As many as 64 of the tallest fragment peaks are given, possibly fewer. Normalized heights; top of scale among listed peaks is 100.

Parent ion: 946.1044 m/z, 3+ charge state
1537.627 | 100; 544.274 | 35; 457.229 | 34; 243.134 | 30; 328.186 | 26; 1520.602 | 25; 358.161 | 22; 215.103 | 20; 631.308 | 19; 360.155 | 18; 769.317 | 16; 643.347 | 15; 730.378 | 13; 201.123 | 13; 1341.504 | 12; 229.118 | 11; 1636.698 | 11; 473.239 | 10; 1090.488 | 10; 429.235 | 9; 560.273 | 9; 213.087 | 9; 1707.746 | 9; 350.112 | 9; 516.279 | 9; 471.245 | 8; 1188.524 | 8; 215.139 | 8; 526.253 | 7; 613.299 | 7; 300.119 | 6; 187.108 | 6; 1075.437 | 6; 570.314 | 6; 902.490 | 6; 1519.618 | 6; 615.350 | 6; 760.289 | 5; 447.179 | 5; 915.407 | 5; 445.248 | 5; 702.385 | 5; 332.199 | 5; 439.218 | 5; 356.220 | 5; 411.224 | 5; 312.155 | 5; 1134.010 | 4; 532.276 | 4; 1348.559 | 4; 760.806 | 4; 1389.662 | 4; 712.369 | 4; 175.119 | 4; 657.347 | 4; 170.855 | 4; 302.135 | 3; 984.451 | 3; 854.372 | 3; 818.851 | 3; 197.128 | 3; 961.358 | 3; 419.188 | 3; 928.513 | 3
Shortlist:
1. VDLEISPDFLAVPVGGHENSHC[Carbamidomethyl]IC[Carbamidomethyl]GN (prob. 99%)
Mods: carbamidomethylation on C22 and carbamidomethylation on C24
Theoretical neutral mass: 2835.2956 Da
Protein's organism: Mus musculus
Precursor neutral mass: 2835.291 Da
Cleavage: one end was not made by the enzyme
Order taken from the database: V1-D2, P7-D8, F9-L10, P13-V14, G15-E18, N19-S20, H21-I23, C24-N26
Annotation: {"350.112": "y_3", "760.289": "y_6", "961.358": "y_8", "1341.504": "y_12", "1537.627": "y_14", "769.317": "y_14++", "1636.698": "y_15", "818.851": "y_15++", "1707.746": "y_16", "854.372": "y_16++", "984.451": "y_18++", "1090.488": "y_20++", "1134.010": "y_21++", "215.103": "b_2", "328.186": "b_3", "457.229": "b_4", "570.314": "b_5", "657.347": "b_6", "1519.618": "y_14-H2O", "1520.602": "y_14-NH3", "760.806": "y_14-NH3++", "439.218": "b_4-H2O", "187.108": "a_2", "429.235": "a_4", "197.128": "VP internal", "201.123": "IS internal", "213.087": "PD internal", "215.139": "LE-CO internal", "229.118": "DL internal", "243.134": "LE internal", "300.119": "SPD internal", "332.199": "FLA internal", "356.220": "LEI internal", "358.161": "DLE internal", "360.155": "PDF internal", "471.245": "DLEI internal", "473.239": "PDFL internal", "544.274": "PDFLA internal", "643.347": "PDFLAV internal"}

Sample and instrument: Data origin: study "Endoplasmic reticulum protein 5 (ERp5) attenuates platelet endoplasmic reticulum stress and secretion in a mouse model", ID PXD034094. The biological source of the sample is Mus musculus. Digestion was done with trypsin. Instrument: Q Exactive HF (fragmentation by HCD).